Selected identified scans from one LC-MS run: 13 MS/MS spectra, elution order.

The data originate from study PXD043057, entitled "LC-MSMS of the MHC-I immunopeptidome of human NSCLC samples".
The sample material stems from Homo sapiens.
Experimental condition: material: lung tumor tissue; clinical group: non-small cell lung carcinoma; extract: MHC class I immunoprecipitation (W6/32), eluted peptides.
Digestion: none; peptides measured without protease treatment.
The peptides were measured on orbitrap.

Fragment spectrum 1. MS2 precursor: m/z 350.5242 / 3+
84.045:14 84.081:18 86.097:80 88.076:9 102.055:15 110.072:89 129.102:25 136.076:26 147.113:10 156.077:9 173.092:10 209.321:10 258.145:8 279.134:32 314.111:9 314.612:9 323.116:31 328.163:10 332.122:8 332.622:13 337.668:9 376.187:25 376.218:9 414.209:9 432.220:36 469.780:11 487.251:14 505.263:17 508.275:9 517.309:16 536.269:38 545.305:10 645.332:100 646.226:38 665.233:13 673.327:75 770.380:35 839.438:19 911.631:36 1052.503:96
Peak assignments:
m/z 147.11: y1+ +K
m/z 376.22: y3+ +TQ
m/z 505.26: y4+ +E
m/z 432.22: b4+
m/z 545.31: b5+ +L
m/z 129.10: y1-H2O+
m/z 258.15: y2-NH3+
m/z 487.25: y4-H2O+
m/z 328.16: b3-NH3+
m/z 414.21: b4-H2O+
m/z 517.31: a5+
m/z 84.05: immonium E-H2O
m/z 84.08: immonium K-NH3
m/z 86.10: immonium L/I
m/z 102.06: immonium E
Interpretation: SRTSLETQK (very strong, 99%)

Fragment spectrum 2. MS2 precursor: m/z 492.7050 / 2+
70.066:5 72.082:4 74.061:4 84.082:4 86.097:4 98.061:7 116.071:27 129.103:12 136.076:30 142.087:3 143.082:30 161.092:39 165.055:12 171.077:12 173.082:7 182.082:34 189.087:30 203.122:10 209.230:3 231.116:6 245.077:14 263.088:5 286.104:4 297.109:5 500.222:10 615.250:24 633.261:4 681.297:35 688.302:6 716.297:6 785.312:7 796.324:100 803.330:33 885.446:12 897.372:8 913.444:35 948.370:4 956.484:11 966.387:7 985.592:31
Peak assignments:
m/z 182.08: y1+ +Y
m/z 297.11: y2+ +D
m/z 681.30: y7+
m/z 796.32: y8+ +D
m/z 897.37: y9+ +T
m/z 189.09: b2+ +ST
m/z 688.30: b8+
m/z 803.33: b9+ +D
m/z 171.08: b2-H2O+
m/z 286.10: b3-H2O+
m/z 785.31: b9-H2O+
m/z 161.09: a2+
m/z 74.06: immonium T
m/z 136.08: immonium Y
Interpretation: STDGRGGGDY (very strong, 99%)

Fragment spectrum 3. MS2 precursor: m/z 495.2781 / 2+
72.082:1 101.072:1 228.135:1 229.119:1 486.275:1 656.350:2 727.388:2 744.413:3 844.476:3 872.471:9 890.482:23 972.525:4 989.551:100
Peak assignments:
m/z 744.41: b7+
m/z 872.47: b8+ +Q
m/z 228.14: y2-H2O+
m/z 229.12: y2-NH3+
m/z 656.35: b6-NH3+
m/z 727.39: b7-NH3+
m/z 844.48: a8+
m/z 486.28: prec-H2O++
m/z 989.55: prec+
m/z 72.08: immonium V
m/z 101.07: immonium Q
Interpretation: RRSSSVAQV (strong, 90%)

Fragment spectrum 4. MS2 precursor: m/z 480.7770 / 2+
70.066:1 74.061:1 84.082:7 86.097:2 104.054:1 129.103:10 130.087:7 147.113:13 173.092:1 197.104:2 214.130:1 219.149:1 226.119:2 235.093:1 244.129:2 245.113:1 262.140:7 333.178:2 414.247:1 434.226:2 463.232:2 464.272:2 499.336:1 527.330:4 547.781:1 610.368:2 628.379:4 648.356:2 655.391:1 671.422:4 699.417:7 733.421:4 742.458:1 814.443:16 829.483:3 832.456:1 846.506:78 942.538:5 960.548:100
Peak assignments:
m/z 147.11: y1+ +K
m/z 262.14: y2+ +D
m/z 333.18: y3+ +A
m/z 434.23: y4+ +T
m/z 648.36: y6+ +TI
m/z 214.13: b2+ +GR
m/z 414.25: b4+ +VT
m/z 527.33: b5+ +I
m/z 628.38: b6+ +T
m/z 699.42: b7+ +A
m/z 814.44: b8+ +D
m/z 129.10: y1-H2O+
m/z 130.09: y1-NH3+
m/z 244.13: y2-H2O+
m/z 245.11: y2-NH3+
m/z 197.10: b2-NH3+
m/z 610.37: b6-H2O+
m/z 499.34: a5+
m/z 671.42: a7+
m/z 960.55: prec+
m/z 74.06: immonium T
m/z 84.08: immonium K-NH3
m/z 86.10: immonium L/I
Interpretation: GRVTITADK (very strong, 99%)

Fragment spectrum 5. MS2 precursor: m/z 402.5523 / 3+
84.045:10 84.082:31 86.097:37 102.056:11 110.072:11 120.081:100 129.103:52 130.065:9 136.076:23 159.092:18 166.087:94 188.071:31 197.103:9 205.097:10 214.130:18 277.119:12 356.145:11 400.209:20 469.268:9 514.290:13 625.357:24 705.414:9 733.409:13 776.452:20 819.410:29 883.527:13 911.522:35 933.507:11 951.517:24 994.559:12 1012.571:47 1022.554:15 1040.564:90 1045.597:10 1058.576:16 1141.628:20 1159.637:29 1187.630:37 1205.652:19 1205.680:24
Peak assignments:
m/z 166.09: y1+ +F
m/z 214.13: b2+ +GR
m/z 400.21: b3+ +W
m/z 625.36: b5+ +PK
m/z 911.52: b8+ +KSA
m/z 1040.56: b9+ +E
m/z 277.12: y2-H2O+
m/z 197.10: b2-NH3+
m/z 1022.55: b9-H2O+
m/z 883.53: a8+
m/z 1012.57: a9+
m/z 1205.65: prec+
m/z 84.05: immonium E-H2O
m/z 84.08: immonium K-NH3
m/z 102.06: immonium E
m/z 120.08: immonium F
m/z 159.09: immonium W
Interpretation: GRWPKKSAEF (very strong, 99%)

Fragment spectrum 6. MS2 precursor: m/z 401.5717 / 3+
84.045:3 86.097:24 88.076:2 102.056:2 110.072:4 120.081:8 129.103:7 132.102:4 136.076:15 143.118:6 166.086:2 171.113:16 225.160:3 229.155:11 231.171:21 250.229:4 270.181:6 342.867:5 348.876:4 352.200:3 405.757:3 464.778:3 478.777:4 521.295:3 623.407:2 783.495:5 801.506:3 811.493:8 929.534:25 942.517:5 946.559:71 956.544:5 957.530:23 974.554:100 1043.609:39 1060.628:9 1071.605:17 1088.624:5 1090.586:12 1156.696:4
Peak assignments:
m/z 132.10: y1+ +L
m/z 229.16: y2+ +P
m/z 811.49: b6+
m/z 974.55: b7+ +Y
m/z 1071.61: b8+ +P
m/z 956.54: b7-H2O+
m/z 957.53: b7-NH3+
m/z 478.78: b7-H2O++
m/z 783.50: a6+
m/z 946.56: a7+
m/z 1043.61: a8+
m/z 84.05: immonium E-H2O
m/z 86.10: immonium L/I
m/z 102.06: immonium E
m/z 136.08: immonium Y
Interpretation: QRKERLYPL (strong, 90%)

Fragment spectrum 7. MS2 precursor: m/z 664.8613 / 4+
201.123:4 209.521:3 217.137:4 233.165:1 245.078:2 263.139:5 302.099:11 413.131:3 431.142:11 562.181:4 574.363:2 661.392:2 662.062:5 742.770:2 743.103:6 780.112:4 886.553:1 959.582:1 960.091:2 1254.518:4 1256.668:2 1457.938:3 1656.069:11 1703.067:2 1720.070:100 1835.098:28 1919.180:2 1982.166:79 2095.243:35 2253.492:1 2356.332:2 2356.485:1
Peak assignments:
m/z 263.14: y2+ +PF
m/z 1720.07: y14+
m/z 1835.10: y15+ +D
m/z 1982.17: y16+ +F
m/z 661.39: y16+++
m/z 2095.24: y17+ +I
m/z 742.77: y18+++ +M
m/z 302.10: b3+ +(ac)-SGD
m/z 431.14: b4+ +E
m/z 562.18: b5+ +M
m/z 1656.07: y14-CH4SO+
m/z 413.13: b4-H2O+
m/z 245.08: int(DE)
Interpretation: (ac)-SGDEMIFDPTM(ox)SKKKKKKKKPF (strong, 90%)

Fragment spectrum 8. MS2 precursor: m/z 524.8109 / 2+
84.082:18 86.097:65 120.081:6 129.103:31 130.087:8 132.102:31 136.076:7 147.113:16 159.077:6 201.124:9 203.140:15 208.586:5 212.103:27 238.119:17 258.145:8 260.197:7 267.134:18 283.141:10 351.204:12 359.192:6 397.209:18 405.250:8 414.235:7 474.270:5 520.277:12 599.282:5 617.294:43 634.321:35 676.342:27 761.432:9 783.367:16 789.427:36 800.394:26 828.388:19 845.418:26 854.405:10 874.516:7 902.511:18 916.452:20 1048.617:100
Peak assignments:
m/z 147.11: y1+ +K
m/z 260.20: y2+ +L
m/z 676.34: b6+
m/z 789.43: b7+ +L
m/z 902.51: b8+ +L
m/z 129.10: y1-H2O+
m/z 130.09: y1-NH3+
m/z 761.43: a7+
m/z 874.52: a8+
m/z 1048.62: prec+
m/z 84.08: immonium K-NH3
m/z 86.10: immonium L/I
m/z 120.08: immonium F
Interpretation: FRGDTVLLK (strong, 90%)
Likely co-fragmented peptide: KYLDNPNAL (2+, m/z 524.28): y1+ 132.10, y2+ 203.14, b3+ 405.25, y4+ 414.24, b4+ 520.28, b5+ 634.32, b7+ 845.42, b8+ 916.45

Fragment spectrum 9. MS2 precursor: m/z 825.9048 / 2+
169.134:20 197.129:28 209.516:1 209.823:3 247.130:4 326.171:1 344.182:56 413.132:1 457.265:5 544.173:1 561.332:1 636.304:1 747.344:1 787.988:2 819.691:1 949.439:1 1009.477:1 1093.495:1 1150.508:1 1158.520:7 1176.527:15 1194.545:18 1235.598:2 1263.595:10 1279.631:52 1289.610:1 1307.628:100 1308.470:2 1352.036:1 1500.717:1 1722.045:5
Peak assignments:
m/z 247.13: y2+ +VE
m/z 344.18: y3+ +P
m/z 457.27: y4+ +L
m/z 747.34: b7+
m/z 949.44: b9+ +TT
m/z 1093.50: b11+ +GS
m/z 1194.55: b12+ +T
m/z 1307.63: b13+ +L
m/z 326.17: y3-H2O+
m/z 1176.53: b12-H2O+
m/z 1289.61: b13-H2O+
m/z 1279.63: a13+
m/z 169.13: int(PV-CO)
m/z 197.13: int(PV)
Interpretation: LSDRSGMTTGSTLPVE (strong, 90%)

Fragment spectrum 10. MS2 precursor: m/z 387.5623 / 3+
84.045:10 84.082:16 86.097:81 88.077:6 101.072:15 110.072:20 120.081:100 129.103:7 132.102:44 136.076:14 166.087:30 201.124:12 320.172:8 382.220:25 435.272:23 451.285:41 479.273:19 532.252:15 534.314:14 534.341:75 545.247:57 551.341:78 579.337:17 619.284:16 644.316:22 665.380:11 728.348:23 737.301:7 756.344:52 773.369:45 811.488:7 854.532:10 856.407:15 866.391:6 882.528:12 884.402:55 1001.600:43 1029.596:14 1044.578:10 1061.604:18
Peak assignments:
m/z 534.34: y4+
m/z 665.38: y5+ +M
m/z 382.22: b3-NH3+
m/z 479.27: b4-NH3+
m/z 84.08: immonium K-NH3
m/z 86.10: immonium L/I
m/z 120.08: immonium F
Interpretation: KRNPMFIRV (strong, 90%)
Likely co-fragmented peptide: RYPDSHQLF (3+, m/z 388.19): y1+ 166.09, b2+ 320.17, b4+ 532.25, b5+ 619.28, b6+ 756.34, b7+ 884.40

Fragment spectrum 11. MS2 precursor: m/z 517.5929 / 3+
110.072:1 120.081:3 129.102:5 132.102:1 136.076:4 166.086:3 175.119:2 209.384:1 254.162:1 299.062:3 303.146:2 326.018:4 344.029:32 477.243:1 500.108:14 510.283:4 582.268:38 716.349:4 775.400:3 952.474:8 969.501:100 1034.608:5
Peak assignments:
m/z 175.12: y1+ +R
m/z 716.35: y6+
m/z 969.50: y8+ +PR
m/z 582.27: b4+
m/z 952.47: y8-NH3+
m/z 303.15: b2-NH3+
m/z 254.16: int(PR)
m/z 120.08: immonium F
m/z 136.08: immonium Y
Interpretation: YRFDPRSGPWNR (strong, 90%)

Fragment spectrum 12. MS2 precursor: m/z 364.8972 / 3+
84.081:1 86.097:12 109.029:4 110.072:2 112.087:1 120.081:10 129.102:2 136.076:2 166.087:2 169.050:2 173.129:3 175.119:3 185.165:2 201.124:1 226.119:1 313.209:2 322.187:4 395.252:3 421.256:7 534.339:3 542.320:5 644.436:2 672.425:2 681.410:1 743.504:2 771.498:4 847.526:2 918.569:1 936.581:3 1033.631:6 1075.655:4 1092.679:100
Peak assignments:
m/z 175.12: y1+ +R
m/z 322.19: y2+ +F
m/z 421.26: y3+ +V
m/z 534.34: y4+ +I
m/z 681.41: y5+ +F
m/z 936.58: y7+ +RV
m/z 313.21: b2+ +RR
m/z 672.43: b5+ +VFI
m/z 771.50: b6+ +V
m/z 918.57: b7+ +F
m/z 395.25: b3-NH3+
m/z 542.32: b4-NH3+
m/z 644.44: a5+
m/z 743.50: a6+
m/z 1092.68: prec+
m/z 86.10: immonium L/I
m/z 112.09: immonium R-NH3
m/z 120.08: immonium F
Interpretation: RRVFIVFR (very strong, 99%)

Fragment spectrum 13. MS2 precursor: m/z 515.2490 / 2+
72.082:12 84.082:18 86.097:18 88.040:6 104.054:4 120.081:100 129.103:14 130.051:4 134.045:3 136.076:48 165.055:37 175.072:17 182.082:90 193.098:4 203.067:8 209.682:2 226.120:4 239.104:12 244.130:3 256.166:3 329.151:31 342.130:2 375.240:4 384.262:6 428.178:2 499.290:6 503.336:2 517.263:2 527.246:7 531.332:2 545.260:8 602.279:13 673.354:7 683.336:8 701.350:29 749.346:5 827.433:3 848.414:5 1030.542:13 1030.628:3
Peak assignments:
m/z 182.08: y1+ +Y
m/z 329.15: y2+ +F
m/z 827.43: y7+
m/z 203.07: b2+ +DS
m/z 545.26: b5+ +DKV
m/z 602.28: b6+ +G
m/z 701.35: b7+ +V
m/z 848.41: b8+ +F
m/z 428.18: b4-H2O+
m/z 527.25: b5-H2O+
m/z 683.34: b7-H2O+
m/z 88.04: a1+
m/z 175.07: a2+
m/z 517.26: a5+
m/z 673.35: a7+
m/z 244.13: int(DK)
m/z 256.17: int(VGV)
m/z 384.26: int(KVGV)
m/z 72.08: immonium V
m/z 84.08: immonium K-NH3
m/z 120.08: immonium F
m/z 136.08: immonium Y
Interpretation: DSDKVGVFY (very strong, 99%)